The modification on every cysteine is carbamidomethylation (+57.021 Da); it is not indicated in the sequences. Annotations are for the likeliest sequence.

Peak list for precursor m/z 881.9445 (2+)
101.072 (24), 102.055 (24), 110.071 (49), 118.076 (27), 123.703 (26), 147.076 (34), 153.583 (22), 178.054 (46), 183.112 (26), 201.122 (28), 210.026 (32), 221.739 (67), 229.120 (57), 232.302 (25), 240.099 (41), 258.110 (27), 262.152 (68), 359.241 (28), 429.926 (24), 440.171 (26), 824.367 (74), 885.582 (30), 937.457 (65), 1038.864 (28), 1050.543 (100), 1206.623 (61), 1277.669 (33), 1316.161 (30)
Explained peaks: 101.072 is imm(Q) | 102.055 is a1 | 201.122 is a2 | 229.120 is b2 | 240.099 is int. EQ-18 | 258.110 is int. EQ | 262.152 is y2 | 824.367 is y8 | 937.457 is y9 | 1050.543 is y10 | 1206.623 is y12 | 1277.669 is y13
Hits: {"EVEQAGVLLSSSSVDSR": "90%"}
Monoisotopic mass: 1761.8745 Da | Precursor error: -0.0 ppm | Cleavages seen: 7 of 16 | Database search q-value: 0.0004 | Precursor neutral mass: 1761.874 Da | Stretches of unproven order: E1-V2, E3-Q4, G6-V7, S10-D15, S16-R17

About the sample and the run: Enzymatic digestion was performed using trypsin. Instrument | Orbitrap Fusion. Fragment m/z values are singly charged equivalents where a charge could be assigned, and as recorded otherwise.